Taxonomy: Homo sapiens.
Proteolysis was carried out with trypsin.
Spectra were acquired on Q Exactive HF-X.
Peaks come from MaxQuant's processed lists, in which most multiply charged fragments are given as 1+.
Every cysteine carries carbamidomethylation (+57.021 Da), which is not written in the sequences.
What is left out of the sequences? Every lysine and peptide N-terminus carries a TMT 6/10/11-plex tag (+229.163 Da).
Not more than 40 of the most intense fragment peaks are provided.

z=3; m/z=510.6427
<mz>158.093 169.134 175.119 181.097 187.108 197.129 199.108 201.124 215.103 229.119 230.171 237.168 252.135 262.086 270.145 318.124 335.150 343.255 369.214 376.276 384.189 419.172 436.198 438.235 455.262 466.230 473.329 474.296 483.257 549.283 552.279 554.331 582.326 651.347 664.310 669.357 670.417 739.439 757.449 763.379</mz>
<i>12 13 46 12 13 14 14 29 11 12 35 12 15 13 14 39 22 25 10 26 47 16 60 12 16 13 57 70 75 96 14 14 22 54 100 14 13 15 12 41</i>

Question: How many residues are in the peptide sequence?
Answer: The peptide is 10 residues long.

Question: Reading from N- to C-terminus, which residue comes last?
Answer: It is lysine (K).

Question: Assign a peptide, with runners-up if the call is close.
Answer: LMPVSAQTPK, 0.99

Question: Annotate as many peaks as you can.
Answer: [(483.257, "int. PVSAQ"), (474.296, "b2+"), (473.329, "y2+"), (230.171, "tag ion"), (376.276, "y1+"), (343.255, "b1+"), (739.439, "b5-H2O+"), (670.417, "b4+"), (237.168, "y2++"), (757.449, "b5+")]

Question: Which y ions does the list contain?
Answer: y1 and y2.

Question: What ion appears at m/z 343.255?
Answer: The m/z 343.255 peak is b1+, meaning the first residue (L), charge 1+.

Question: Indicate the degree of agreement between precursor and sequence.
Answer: m/z calculated: 510.6424. Resulting error: +0.6 ppm.

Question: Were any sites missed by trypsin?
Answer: No missed cleavages.